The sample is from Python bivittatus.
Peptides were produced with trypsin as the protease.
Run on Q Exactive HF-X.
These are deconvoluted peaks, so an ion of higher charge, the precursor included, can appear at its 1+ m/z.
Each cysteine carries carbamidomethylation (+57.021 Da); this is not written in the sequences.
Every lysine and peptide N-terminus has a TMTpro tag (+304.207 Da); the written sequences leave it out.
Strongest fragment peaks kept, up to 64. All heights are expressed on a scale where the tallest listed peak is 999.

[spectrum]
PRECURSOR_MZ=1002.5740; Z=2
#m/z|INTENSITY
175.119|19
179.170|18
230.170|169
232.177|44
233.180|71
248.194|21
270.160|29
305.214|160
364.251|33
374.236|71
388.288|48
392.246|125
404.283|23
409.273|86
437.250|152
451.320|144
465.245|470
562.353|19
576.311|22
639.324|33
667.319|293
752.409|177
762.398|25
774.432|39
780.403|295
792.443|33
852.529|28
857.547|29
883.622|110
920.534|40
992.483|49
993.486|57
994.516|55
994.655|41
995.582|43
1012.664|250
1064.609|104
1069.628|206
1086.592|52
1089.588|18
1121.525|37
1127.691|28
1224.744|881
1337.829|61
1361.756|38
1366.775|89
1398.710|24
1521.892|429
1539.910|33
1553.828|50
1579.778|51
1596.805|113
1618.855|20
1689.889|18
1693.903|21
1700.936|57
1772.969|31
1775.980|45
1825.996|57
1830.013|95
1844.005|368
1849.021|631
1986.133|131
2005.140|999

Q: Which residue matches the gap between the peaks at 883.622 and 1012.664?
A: Measured gap 129.042 versus residue mass 129.043: a match to glutamate (E).

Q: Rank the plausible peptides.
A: {"CW(ox)IPDEKK": "fairly confident"}

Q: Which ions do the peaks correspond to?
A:
305.214 → tag ion
437.250 → a1
451.320 → y1
465.245 → b1
562.353 → int(EK)
639.324 → a2
667.319 → b2
752.409 → a3
762.398 → b3-H2O
774.432 → int(PDEK)
780.403 → b3
883.622 → y2
992.483 → b5
993.486 → b5 13C
994.655 → y3-H2O
1012.664 → y3
1121.525 → b6
1127.691 → y4
1224.744 → y5
1337.829 → y6
1521.892 → y7-H2O
1539.910 → y7
1553.828 → b7

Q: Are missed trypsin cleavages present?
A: 1 missed: after K7.

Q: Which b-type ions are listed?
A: b1, b2, b3, b5, b6 and b7.

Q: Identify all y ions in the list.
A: y1, y2, y3, y4, y5, y6 and y7.

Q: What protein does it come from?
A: Myosin heavy chain, cardiac muscle isoform isoform X3 (LOC103050634, A0A9F2QWV4), residues 124 to 131.